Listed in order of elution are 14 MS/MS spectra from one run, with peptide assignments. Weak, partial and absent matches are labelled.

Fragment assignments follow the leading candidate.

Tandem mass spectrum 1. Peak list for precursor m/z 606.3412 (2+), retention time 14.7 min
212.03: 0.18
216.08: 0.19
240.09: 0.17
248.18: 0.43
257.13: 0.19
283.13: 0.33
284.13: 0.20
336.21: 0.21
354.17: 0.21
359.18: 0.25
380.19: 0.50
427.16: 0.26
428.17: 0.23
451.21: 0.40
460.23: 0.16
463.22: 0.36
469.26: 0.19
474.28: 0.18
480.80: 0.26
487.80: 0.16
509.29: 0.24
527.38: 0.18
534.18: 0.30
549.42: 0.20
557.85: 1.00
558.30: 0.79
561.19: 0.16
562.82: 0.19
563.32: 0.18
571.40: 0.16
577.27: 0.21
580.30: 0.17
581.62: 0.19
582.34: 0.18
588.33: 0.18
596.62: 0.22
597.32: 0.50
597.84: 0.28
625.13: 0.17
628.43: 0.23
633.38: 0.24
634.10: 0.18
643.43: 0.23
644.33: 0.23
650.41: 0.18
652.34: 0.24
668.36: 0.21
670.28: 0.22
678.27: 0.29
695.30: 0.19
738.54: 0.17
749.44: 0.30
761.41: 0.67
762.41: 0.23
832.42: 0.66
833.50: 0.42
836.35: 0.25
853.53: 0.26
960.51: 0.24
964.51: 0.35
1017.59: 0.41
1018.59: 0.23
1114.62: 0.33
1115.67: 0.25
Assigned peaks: 248.18 y2; 463.22 y4; 534.18 y5; 633.38 y6; 761.41 y8; 832.42 y9; 960.51 y10; 480.80 y10++; 1017.59 y11; 509.29 y11++; 1114.62 y12; 557.85 y12++; 380.19 b4; 451.21 b5; 678.27 b8; 749.44 b9; 836.35 b10; 964.51 b11; 359.18 y3-NH3; 561.19 b7-H2O; 650.41 a8; 597.32 p-H2O++; 762.41 y8 isotope; 833.50 y9 isotope; 1018.59 y11 isotope; 1115.67 y12 isotope
Best match: PPGKAGAVASQTK (high, 99%)
Mods: none; Observed mass: 1210.668 Da; Specificity: one end was not made by the enzyme; Residues whose order the peaks leave open: G6-A7, T12-K13

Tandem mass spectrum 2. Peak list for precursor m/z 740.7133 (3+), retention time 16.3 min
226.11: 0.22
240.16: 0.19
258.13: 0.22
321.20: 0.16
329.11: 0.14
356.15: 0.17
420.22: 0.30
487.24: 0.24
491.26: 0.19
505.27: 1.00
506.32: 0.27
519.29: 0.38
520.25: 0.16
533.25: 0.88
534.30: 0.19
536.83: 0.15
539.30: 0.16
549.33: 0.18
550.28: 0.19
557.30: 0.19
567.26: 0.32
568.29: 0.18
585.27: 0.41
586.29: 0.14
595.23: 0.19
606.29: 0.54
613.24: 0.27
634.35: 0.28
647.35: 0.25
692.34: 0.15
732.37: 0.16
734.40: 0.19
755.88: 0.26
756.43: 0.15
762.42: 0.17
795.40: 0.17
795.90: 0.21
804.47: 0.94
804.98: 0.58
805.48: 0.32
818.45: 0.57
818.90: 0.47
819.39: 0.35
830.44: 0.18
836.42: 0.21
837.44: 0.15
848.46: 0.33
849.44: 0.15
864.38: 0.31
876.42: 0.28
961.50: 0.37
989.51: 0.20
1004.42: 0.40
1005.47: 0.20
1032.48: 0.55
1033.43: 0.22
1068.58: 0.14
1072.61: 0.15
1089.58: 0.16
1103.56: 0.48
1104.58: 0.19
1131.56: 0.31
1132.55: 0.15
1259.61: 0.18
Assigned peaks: 321.20 y3; 505.27 y5; 606.29 y6; 734.40 y7; 848.46 y8; 961.50 y9; 1089.58 y10; 755.88 y15++; 804.47 y16++; 613.24 b6; 356.15 b7++; 864.38 b9; 1032.48 b11; 1131.56 b12; 539.30 b16+++; 487.24 y5-H2O; 830.44 y8-H2O; 1072.61 y10-NH3; 795.40 y16-H2O++; 557.30 b12-H2O++; 836.42 a9; 595.23 b6-H2O or y11++; 692.34 b7-H2O or b21+++; 1259.61 b13 or y12; 506.32 y5 isotope; 849.44 y8 isotope; 1033.43 b11 isotope; 1132.55 b12 isotope
Best match: (+27.99)-SSTATHPPGPAVQLNKTPSSSK (very low, 20%); SSTAT(+27.99)HPPGPAVQLNKTPSSSK (very low, 15%); SS(+27.99)TATHPPGPAVQLNKTPSSSK (very low, 5%); S(+27.99)STATHPPGPAVQLNKTPSSSK (very low, 5%); something else (low, 55%)
These differ only in where the modification sits.
Observed mass: 2219.118 Da

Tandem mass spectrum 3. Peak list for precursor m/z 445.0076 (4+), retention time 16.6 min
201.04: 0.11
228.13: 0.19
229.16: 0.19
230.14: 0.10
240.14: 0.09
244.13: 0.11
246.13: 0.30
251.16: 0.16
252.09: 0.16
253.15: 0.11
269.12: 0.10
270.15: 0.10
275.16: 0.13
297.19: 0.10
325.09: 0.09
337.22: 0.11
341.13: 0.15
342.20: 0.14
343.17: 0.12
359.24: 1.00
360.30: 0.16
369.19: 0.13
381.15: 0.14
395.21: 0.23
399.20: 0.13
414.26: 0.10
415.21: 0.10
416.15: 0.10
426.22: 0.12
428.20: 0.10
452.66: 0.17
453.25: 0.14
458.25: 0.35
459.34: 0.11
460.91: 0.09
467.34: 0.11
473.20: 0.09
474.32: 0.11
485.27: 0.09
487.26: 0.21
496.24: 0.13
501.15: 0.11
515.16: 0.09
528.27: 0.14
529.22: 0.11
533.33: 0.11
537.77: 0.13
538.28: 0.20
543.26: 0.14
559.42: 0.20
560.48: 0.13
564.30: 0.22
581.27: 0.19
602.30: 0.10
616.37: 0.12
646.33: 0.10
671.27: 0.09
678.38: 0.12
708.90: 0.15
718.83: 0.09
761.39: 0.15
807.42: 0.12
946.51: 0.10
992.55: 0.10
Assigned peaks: 246.13 y2; 359.24 y3; 458.25 y4; 559.42 y5; 646.33 y6; 761.39 y7; 678.38 y12++; 297.19 a3; 228.13 b2 or y2-H2O; 360.30 y3 isotope; 459.34 y4 isotope
Best match: VKPPVRNPQN(+0.98)STVLAR (medium, 70%); VKPPVR(+0.98)NPQNSTVLAR (very low, 10%); VKPPVRN(+0.98)PQNSTVLAR (very low, 10%)
These differ only in where the modification sits.
Observed mass: 1776.001 Da

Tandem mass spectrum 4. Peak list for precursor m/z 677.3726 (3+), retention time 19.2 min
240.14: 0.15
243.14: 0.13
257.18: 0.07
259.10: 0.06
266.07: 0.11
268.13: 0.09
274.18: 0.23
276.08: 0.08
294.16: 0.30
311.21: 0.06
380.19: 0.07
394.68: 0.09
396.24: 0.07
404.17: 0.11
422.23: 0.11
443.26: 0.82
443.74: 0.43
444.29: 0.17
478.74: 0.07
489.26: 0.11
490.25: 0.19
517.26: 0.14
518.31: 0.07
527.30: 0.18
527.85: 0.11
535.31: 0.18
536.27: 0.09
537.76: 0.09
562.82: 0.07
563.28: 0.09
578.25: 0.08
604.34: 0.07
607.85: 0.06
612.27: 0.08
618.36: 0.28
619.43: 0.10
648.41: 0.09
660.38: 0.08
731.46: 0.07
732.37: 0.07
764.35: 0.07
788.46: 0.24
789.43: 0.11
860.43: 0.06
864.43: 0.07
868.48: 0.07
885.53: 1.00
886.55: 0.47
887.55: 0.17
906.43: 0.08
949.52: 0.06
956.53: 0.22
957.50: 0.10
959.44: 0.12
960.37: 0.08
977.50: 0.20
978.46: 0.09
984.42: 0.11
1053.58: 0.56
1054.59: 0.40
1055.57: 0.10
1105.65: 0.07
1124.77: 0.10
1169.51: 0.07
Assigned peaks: 274.18 y2; 490.25 y4; 618.36 y5; 731.46 y6; 788.46 y7; 885.53 y8; 443.26 y8++; 956.53 y9; 478.74 y9++; 1053.58 y10; 527.30 y10++; 1124.77 y11; 563.28 y11++; 294.16 b2; 422.23 b3; 535.31 b4; 268.13 b4++; 648.41 b5; 906.43 b7; 977.50 b8; 489.26 b8++; 537.76 b9++; 257.18 y2-NH3; 868.48 y8-NH3; 276.08 b2-H2O; 404.17 b3-H2O; 517.26 b4-H2O; 959.44 b8-H2O; 266.07 a2; 949.52 a8; 536.27 b4 isotope; 619.43 y5 isotope; 789.43 y7 isotope; 886.55 y8 isotope; 957.50 y9 isotope; 960.37 b8-H2O isotope; 978.46 b8 isotope; 1054.59 y10 isotope
Best match: (+27.99)-HQKIIEEAPAPGIKSEVR (fairly high, 85%); something else (very low, 15%)
Mods: formylation on the N-terminus; Observed mass: 2029.096 Da; Residues whose order the peaks leave open: H1-Q2, S15-E16, V17-R18

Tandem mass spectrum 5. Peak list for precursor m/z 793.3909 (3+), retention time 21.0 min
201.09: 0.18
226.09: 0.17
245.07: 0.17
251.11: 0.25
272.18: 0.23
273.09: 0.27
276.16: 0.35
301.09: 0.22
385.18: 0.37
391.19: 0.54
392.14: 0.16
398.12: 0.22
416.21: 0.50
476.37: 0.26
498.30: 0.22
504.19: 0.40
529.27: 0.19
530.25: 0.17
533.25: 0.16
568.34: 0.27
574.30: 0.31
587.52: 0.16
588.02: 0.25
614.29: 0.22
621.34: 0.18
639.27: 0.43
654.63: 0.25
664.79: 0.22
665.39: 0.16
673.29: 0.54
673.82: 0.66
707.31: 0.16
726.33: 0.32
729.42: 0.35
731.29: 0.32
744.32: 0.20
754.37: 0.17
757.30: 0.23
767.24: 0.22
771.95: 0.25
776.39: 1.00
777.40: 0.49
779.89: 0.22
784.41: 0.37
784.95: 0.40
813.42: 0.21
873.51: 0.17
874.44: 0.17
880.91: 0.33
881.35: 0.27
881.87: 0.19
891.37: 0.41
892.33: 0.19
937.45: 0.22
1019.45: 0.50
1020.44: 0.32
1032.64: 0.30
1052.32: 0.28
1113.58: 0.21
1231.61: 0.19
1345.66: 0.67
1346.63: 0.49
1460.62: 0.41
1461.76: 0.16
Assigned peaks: 568.34 y4; 639.27 y5; 776.39 y6; 891.37 y7; 1019.45 y8; 574.30 y9++; 1345.66 y11; 673.82 y11++; 1460.62 y12; 731.29 y12++; 880.91 y14++; 937.45 y15++; 276.16 b2; 391.19 b3; 504.19 b4; 754.37 b6; 1032.64 b8; 621.34 y5-H2O; 664.79 y11-NH3++ or y11-H2O++; 744.32 y18+++ or b12++; 392.14 b3 isotope; 777.40 y6 isotope; 892.33 y7 isotope; 1020.44 y8 isotope; 1346.63 y11 isotope; 1461.76 y12 isotope
Best match: FKDIIHYDPTKQDHATYER isolated at M+1 (high, 99%)
Mods: none; Observed mass: 2377.151 Da (M+1 peak); Residues whose order the peaks leave open: F1-K2, P9-T10, T16-R19

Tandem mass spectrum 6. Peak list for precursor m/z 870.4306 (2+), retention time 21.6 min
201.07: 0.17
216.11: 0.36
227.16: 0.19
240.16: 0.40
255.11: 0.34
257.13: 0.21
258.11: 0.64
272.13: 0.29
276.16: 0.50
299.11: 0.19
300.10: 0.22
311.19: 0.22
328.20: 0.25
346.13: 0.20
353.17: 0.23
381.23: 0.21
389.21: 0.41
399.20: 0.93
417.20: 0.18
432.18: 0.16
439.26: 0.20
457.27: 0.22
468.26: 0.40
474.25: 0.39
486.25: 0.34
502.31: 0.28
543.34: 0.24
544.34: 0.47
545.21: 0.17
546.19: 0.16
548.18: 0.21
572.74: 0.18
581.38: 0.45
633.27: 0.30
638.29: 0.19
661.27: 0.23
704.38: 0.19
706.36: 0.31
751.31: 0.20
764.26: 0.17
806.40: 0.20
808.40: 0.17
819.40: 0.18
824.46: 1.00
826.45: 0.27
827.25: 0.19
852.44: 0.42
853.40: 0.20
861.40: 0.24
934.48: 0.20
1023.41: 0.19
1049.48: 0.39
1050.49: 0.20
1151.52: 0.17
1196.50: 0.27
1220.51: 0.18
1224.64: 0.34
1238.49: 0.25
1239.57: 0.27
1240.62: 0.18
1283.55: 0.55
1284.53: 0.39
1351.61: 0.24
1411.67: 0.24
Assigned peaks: 276.16 y2; 389.21 y3; 502.31 y4; 633.27 y5; 704.38 y6; 819.40 y7; 934.48 y8; 1049.48 y9; 1196.50 y10; 1283.55 y11; 1411.67 y12; 706.36 y12++; 201.07 b2; 457.27 b4; 544.34 b5; 806.40 b7; 1238.49 b11; 1351.61 b12; 258.11 y2-H2O; 311.19 b3-H2O; 439.26 b4-H2O; 1220.51 b11-H2O; 861.40 p-H2O++; 545.21 b5 isotope; 1050.49 y9 isotope; 1284.53 y11 isotope
Best match: EAKKSFN(+0.98)DDAMLIEK (high, 99%)
Mods: deamidation on N7; Observed mass: 1738.847 Da; Residues whose order the peaks leave open: E1-A2, E14-K15

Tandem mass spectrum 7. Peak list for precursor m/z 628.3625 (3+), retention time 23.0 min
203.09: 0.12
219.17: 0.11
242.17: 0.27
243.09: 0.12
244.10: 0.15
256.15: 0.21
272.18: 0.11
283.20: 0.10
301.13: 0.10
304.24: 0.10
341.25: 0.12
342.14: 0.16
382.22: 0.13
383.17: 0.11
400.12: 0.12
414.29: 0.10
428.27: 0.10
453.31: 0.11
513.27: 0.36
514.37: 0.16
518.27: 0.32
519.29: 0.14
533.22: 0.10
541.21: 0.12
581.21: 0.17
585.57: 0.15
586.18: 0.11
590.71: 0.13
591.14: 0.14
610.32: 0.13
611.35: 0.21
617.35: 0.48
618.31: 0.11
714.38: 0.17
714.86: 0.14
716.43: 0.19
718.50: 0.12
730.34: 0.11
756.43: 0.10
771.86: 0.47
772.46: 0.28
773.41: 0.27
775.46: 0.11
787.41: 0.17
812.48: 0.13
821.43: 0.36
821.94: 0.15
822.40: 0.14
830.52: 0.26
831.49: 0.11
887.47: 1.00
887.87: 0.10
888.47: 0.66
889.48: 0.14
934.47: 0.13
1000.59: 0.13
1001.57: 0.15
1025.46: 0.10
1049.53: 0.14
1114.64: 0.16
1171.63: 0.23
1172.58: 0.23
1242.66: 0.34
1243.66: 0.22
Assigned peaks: 304.24 y2; 518.27 y4; 617.35 y5; 716.43 y6; 773.41 y7; 830.52 y8; 887.47 y9; 1000.59 y10; 1114.64 y11; 1171.63 y12; 586.18 y12++; 1242.66 y13; 714.38 y15++; 771.86 y16++; 821.43 y17++; 242.17 b2; 341.25 b3; 513.27 b5; 756.43 y7-NH3; 428.27 a4; 812.48 y8-H2O or y17-H2O++; 514.37 b5 isotope; 519.29 y4 isotope; 618.31 y5 isotope; 831.49 y8 isotope; 1243.66 y13 isotope
Best match: IKVN(+0.98)GKAGNLGGGVVTIER (fairly high, 85%); something else (very low, 15%)
Mods: deamidation on N4; Observed mass: 1882.066 Da; Residues whose order the peaks leave open: I1-K2, T16-I17, E18-R19

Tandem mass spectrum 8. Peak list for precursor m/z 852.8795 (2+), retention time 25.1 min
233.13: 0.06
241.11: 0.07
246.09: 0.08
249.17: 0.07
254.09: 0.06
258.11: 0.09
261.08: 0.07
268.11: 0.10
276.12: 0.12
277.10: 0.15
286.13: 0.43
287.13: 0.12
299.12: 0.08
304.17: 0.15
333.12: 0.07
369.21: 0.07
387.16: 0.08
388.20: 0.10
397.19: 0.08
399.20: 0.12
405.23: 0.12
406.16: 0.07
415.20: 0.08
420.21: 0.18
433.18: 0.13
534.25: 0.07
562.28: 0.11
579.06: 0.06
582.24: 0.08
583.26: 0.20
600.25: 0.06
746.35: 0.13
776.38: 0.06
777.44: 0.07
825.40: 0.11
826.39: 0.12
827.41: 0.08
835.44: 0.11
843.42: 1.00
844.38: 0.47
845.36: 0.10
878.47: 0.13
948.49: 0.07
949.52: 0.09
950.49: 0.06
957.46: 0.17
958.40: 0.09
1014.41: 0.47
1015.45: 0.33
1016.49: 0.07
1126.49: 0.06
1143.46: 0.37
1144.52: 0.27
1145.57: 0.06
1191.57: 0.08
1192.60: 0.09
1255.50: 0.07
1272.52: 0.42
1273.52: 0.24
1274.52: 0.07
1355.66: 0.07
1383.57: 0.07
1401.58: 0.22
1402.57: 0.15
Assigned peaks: 246.09 y2; 333.12 y3; 420.21 y4; 583.26 y5; 746.35 y6; 843.42 y7; 957.46 y8; 1014.41 y9; 1143.46 y10; 1272.52 y11; 1401.58 y12; 304.17 b2; 433.18 b3; 562.28 b4; 825.40 y7-H2O; 826.39 y7-NH3; 1126.49 y10-NH3; 1255.50 y11-NH3; 1383.57 y12-H2O; 286.13 b2-H2O; 415.20 b3-H2O; 1355.66 b11-NH3; 276.12 a2; 405.23 a3; 534.25 a4; 827.41 y7-NH3 isotope; 958.40 y8 isotope; 1015.45 y9 isotope; 1144.52 y10 isotope; 1273.52 y11 isotope; 1402.57 y12 isotope
Best match: (+27.99)-KFEEEGNPYYSSAR (fairly high, 90%)
Mods: formylation on the N-terminus; Observed mass: 1703.744 Da; Residues whose order the peaks leave open: K1-F2, A13-R14

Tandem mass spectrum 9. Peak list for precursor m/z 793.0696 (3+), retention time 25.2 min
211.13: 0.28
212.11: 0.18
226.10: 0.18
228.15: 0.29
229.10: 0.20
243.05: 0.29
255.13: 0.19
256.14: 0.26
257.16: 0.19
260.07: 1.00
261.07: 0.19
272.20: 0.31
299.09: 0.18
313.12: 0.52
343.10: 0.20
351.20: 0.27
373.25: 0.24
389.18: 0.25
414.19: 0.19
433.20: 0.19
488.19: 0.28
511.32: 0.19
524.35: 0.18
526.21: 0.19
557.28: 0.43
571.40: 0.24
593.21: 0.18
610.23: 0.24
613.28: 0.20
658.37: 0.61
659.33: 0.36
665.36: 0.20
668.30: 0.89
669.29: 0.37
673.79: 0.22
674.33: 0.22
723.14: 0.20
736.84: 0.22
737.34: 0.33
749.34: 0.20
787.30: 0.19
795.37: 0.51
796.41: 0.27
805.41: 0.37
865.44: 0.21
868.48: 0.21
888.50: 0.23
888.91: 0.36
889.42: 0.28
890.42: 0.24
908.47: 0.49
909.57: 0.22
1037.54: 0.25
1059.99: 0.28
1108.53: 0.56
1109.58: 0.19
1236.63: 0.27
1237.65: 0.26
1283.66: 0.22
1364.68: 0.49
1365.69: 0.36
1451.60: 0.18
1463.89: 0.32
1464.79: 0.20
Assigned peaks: 272.20 y2; 557.28 y5; 658.37 y6; 795.37 y7; 908.47 y8; 1037.54 y9; 1108.53 y10; 1236.63 y11; 1364.68 y12; 1463.89 y13; 888.91 y16++; 1059.99 y19++; 260.07 b2; 373.25 b3; 488.19 b4; 571.40 b10++; 255.13 y2-NH3; 673.79 y12-H2O++; 243.05 b2-NH3; 909.57 y8 isotope; 1109.58 y10 isotope; 1237.65 y11 isotope; 1365.69 y12 isotope; 1464.79 y13 isotope
Best match: MQLDNPSKVQQAELHTGS(+27.99)LPR (fairly high, 85%); something else (very low, 15%)
Mods: formylation on S18; Observed mass: 2376.187 Da; Residues whose order the peaks leave open: M1-Q2, P6-K8, G17-L19, P20-R21

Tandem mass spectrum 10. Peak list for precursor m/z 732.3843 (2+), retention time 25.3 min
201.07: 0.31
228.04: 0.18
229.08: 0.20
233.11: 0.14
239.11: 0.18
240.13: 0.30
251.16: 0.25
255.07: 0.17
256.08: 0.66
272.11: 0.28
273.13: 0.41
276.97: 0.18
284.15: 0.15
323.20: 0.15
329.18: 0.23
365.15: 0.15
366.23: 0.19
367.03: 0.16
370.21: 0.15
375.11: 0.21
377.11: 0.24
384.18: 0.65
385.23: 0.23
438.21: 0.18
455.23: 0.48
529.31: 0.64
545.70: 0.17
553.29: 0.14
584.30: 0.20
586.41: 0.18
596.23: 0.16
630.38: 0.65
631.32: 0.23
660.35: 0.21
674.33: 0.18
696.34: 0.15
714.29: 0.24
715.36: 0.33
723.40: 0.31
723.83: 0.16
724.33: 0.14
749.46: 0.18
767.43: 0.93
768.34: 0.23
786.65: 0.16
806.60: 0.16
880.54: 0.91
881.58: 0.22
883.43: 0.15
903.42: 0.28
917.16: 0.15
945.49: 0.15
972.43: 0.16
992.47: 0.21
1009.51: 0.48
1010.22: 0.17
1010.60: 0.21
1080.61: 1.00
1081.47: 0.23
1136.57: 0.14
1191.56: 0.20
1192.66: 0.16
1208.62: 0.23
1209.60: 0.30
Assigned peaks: 272.11 y2; 385.23 y3; 529.31 y5; 630.38 y6; 767.43 y7; 880.54 y8; 1009.51 y9; 1080.61 y10; 1208.62 y11; 256.08 b2; 384.18 b3; 455.23 b4; 584.30 b5; 992.47 b9; 1191.56 y11-NH3; 239.11 b2-NH3; 366.23 b3-H2O; 438.21 b4-NH3; 228.04 a2; 723.40 p-H2O++; 631.32 y6 isotope; 768.34 y7 isotope; 881.58 y8 isotope; 1081.47 y10 isotope
Best match: (+27.99)-VQQAELHTGSLPR (fairly high, 85%); something else (very low, 15%)
Mods: formylation on the N-terminus; Observed mass: 1462.754 Da; Residues whose order the peaks leave open: V1-Q2, P12-R13

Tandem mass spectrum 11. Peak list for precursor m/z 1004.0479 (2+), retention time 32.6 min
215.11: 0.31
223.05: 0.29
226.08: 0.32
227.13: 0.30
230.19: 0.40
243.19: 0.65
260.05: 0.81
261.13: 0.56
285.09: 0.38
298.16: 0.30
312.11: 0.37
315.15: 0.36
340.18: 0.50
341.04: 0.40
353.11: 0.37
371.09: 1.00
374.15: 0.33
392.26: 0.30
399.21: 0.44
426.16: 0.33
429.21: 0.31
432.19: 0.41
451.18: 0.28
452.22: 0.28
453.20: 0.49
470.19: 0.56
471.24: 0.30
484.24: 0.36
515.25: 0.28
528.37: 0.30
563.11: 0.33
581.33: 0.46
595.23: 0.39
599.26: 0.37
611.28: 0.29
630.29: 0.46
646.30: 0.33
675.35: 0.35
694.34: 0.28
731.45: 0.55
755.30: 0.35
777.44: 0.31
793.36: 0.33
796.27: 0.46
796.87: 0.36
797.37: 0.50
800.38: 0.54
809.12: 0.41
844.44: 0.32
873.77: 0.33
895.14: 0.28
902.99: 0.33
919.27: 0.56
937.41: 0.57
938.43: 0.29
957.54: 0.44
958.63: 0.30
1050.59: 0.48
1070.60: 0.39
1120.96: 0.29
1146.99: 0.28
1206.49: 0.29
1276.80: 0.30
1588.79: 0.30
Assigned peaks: 261.13 y2; 374.15 y3; 630.29 y7; 731.45 y8; 844.44 y9; 957.54 y10; 1070.60 y11; 243.19 b2; 371.09 b3; 470.19 b4; 599.26 b5; 800.38 b7; 937.41 b8; 1050.59 b9; 484.24 y5-H2O; 353.11 b3-H2O; 452.22 b4-H2O; 453.20 b4-NH3; 581.33 b5-H2O; 215.11 a2; 1276.80 b11 or y13-H2O; 938.43 b8 isotope; 958.63 y10 isotope
Best match: (+27.99)-TIQVENSHLILTGAGALNK (low, 60%); T(+27.99)IQVENSHLILTGAGALNK (very low, 25%); something else (very low, 15%)
These differ only in where the modification sits.
Observed mass: 2006.081 Da

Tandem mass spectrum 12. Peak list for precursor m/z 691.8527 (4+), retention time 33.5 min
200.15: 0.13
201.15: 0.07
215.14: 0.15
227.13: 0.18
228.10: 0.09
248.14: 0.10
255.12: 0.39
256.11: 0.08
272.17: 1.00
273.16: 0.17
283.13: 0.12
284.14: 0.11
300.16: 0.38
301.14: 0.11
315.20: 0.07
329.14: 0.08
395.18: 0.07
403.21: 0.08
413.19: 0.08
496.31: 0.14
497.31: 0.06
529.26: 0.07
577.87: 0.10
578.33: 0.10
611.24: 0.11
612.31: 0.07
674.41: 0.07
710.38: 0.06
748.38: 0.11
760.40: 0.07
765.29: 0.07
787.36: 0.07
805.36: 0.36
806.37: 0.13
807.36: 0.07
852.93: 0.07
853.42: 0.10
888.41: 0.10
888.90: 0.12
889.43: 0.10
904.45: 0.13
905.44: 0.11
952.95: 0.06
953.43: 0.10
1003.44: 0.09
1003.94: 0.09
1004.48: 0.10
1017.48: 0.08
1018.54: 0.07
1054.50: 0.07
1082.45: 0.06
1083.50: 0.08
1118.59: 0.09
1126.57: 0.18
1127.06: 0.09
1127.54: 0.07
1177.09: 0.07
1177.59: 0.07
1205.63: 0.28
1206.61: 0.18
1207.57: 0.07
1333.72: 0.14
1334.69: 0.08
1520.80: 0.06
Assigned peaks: 248.14 y2; 496.31 y4; 611.24 y5; 748.38 y6; 805.36 y7; 403.21 y7++; 904.45 y8; 1017.48 y9; 1118.59 y10; 1205.63 y11; 1333.72 y12; 760.40 y13++; 853.42 y15++; 888.90 y16++; 953.43 y17++; 1003.44 y18++; 1054.50 y19++; 1082.45 y20++; 300.16 b2; 413.19 b3; 272.17 a2; 806.37 y7 isotope; 1206.61 y11 isotope; 1334.69 y12 isotope
Best match: WLLTSGTTEANAWKSTLVGHDTFTK (high, 99%)
Mods: none; Observed mass: 2763.382 Da; Specificity: one end was not made by the enzyme; Residues whose order the peaks leave open: W1-L2, T4-S5, N11-A12, T22-F23, T24-K25

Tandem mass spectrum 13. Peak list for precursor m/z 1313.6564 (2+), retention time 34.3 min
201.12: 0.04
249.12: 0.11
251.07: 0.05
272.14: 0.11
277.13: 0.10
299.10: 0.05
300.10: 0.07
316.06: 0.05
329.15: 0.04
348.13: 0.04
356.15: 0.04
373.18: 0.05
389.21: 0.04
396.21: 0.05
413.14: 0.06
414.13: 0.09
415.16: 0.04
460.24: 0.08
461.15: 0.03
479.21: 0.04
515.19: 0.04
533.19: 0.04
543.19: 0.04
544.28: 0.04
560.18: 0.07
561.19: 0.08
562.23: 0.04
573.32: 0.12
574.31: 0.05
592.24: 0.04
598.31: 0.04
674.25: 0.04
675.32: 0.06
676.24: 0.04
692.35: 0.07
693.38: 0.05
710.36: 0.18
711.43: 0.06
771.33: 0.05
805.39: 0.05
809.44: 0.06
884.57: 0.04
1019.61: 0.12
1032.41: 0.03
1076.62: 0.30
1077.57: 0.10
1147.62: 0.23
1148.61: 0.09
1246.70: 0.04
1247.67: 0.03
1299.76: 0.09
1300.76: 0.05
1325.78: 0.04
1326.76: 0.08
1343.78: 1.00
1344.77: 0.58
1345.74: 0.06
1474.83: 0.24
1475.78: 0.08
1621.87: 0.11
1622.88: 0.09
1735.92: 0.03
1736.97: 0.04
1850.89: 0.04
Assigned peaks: 272.14 y2; 373.18 y3; 460.24 y4; 573.32 y5; 710.36 y6; 809.44 y7; 1019.61 y9; 1076.62 y10; 1147.62 y11; 1246.70 y12; 1343.78 y13; 1474.83 y14; 1621.87 y15; 1735.92 y16; 1850.89 y17; 277.13 b2; 348.13 b3; 592.24 b5; 356.15 y3-NH3; 692.35 y6-H2O; 1325.78 y13-H2O; 1326.76 y13-NH3; 249.12 a2; 711.43 y6 isotope; 1077.57 y10 isotope; 1148.61 y11 isotope; 1247.67 y12 isotope; 1344.77 y13 isotope; 1475.78 y14 isotope; 1622.88 y15 isotope; 1736.97 y16 isotope
Best match: IYAEDPSN(+0.98)NFMPVAGPLVHLSTPR (low, 45%); IYAEDPSNN(+0.98)FMPVAGPLVHLSTPR (low, 40%); IYAEDPSNNFMPVAGPLVHLSTPR isolated at M+1 (very low, 15%)
Observed mass: 2625.298 Da

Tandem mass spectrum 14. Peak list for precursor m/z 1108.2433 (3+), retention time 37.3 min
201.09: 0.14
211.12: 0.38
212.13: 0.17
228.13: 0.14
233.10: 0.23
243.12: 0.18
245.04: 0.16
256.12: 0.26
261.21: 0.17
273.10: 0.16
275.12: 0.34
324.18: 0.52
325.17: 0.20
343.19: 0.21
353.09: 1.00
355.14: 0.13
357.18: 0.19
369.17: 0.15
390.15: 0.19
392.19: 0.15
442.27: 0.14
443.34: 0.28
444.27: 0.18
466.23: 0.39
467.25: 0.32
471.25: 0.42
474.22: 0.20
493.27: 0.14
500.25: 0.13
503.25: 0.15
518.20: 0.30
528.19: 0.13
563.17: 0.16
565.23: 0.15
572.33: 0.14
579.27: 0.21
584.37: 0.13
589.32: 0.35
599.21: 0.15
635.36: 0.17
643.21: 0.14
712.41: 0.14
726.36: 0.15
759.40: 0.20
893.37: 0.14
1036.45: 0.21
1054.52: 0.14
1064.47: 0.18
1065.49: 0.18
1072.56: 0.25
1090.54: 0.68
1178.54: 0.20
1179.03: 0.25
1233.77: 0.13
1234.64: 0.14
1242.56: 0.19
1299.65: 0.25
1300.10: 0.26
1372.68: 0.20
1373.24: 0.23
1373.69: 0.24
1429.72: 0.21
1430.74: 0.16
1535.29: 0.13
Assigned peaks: 275.12 y3; 390.15 y4; 518.20 y5; 589.32 y6; 759.40 y8; 565.23 y16+++; 1065.49 y20++; 1179.03 y22++; 1242.56 y23++; 1299.65 y24++; 1372.68 y25++; 1429.72 y26++; 256.12 b2; 353.09 b3; 466.23 b4; 579.27 b5; 726.36 b6; 1036.45 b18++; 201.09 y2-NH3; 500.25 y5-H2O; 228.13 a2
Best match: (+27.99)-NIPLLFLQNITGFMVGREYEAEGIAKDGAK (fairly high, 85%); something else (very low, 15%)
Mods: formylation on the N-terminus; Observed mass: 3321.708 Da; Residues whose order the peaks leave open: N1-I2, N9-I10, T11-M14, V15-E18, Y19-E22, G23-I24, G28-K30

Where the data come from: Source species: Homo sapiens. Experimental condition: strain: HEK293A; material: cells; genotype: co-transfected NTD-RRP1B and CTD-PP1g split TurboID; treatment: biotin labeling; time: 4 h biotin labeling; extract: streptavidin affinity purification, on-bead digestion. Protein cleavage by trypsin. Precursors were fragmented using HCD; instrument: LTQ Orbitrap. Expect fragment mass errors of up to 0.5 m/z.